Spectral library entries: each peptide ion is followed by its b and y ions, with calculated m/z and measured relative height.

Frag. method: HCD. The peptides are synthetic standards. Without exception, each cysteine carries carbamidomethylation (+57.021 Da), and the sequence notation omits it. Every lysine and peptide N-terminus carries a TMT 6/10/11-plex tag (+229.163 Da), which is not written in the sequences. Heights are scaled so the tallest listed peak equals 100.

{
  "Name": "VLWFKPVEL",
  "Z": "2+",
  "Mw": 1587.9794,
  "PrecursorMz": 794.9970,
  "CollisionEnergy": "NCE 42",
  "mz_array": [1260.755, 1147.671, 961.592, 814.524, 775.470, 729.450, 664.928, 628.402, 615.394, 566.868, 457.266, 442.323, 329.239, 261.145, 132.102],
  "intensity_array": [2, 3, 4, 13, 20, 3, 5, 39, 2, 24, 6, 83, 100, 2, 1],
  "assignment": ["y8", "y7", "y6", "y5", "b4", "b8^2", "b7^2", "b3", "b6^2", "b5^2", "y4", "b2", "b1", "y2", "y1"]
}

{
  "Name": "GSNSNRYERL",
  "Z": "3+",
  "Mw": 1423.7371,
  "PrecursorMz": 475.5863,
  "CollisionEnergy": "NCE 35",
  "mz_array": [689.342, 580.309, 575.299, 569.784, 569.278, 488.267, 423.225, 417.246, 374.224, 288.203, 287.192],
  "intensity_array": [14, 71, 43, 100, 86, 100, 57, 29, 57, 43, 14],
  "assignment": ["b5", "y4", "b4", "y9^2", "b8^2", "b3", "b6^2", "y3", "b2", "y2", "b1"]
}

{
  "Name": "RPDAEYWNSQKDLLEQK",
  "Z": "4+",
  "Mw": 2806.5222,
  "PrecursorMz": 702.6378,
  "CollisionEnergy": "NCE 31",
  "mz_array": [1105.597, 1031.542, 1005.557, 975.000, 974.572, 961.494, 924.025, 859.545, 830.985, 811.425, 798.431, 773.964, 768.739, 746.461, 738.857, 730.448, 725.725, 688.030, 674.828, 666.419, 650.335, 633.377, 631.312, 616.352, 611.993, 598.351, 574.290, 504.334, 487.301, 481.251, 399.719, 386.271, 376.276, 335.198, 299.679, 193.639],
  "intensity_array": [11, 6, 8, 11, 8, 8, 11, 17, 31, 3, 8, 33, 17, 28, 6, 11, 28, 42, 11, 17, 75, 53, 25, 6, 11, 11, 25, 42, 8, 28, 33, 8, 36, 6, 100, 3],
  "assignment": ["y14^2", "b13^2", "y12^2", "b12^2", "y6", "b6", "y11^2", "y5", "y10^2", "b16^3", "b5", "y9^2", "b15^3", "y4", "b10^2", "y8^2", "b14^3", "b13^3", "b9^2", "y7^2", "b12^3", "y3", "b8^2", "y11^3", "b11^3", "b3", "b7^2", "y2", "y8^3", "b6^2", "b5^2", "b1", "y1", "b4^2", "b3^2", "b1^2"]
}